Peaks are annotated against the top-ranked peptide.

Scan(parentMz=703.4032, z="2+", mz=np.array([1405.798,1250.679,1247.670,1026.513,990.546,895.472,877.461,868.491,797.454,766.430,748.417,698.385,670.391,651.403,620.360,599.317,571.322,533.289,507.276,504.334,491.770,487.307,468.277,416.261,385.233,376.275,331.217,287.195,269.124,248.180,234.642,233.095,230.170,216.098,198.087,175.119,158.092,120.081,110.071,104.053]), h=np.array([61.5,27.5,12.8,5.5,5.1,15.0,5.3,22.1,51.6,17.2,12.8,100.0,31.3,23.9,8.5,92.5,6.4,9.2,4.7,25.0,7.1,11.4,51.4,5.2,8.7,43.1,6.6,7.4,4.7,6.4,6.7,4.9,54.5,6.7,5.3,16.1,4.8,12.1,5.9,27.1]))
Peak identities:
175.119  y1
416.261  y3
287.195  b1
507.276  b3
620.360  b4
748.417  b5
990.546  b7
158.092  y1-17
1405.798  precursor
230.170  cleaved tag
What it could be:
1. [TMT6plex]-GYGIQIEQIR 90%
Modifications: a TMT 6/10/11-plex tag on the N-terminus; Error: -0.7 ppm; Explained intensity: 22%; Bonds covered: 6 of 9; Protein: Disintegrin and metalloproteinase domain-containing protein 17 (ADAM17, P78536); Organism: Homo sapiens; Order not fixed by the main ion series: Y2-G3, I6-E7, Q8-I9

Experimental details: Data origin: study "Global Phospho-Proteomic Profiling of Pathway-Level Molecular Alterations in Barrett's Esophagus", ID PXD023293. Source organism: Homo sapiens. Enzyme used for proteolysis: trypsin. Instrument = Q Exactive HF-X. Note that fragments of known charge are reported as if singly charged.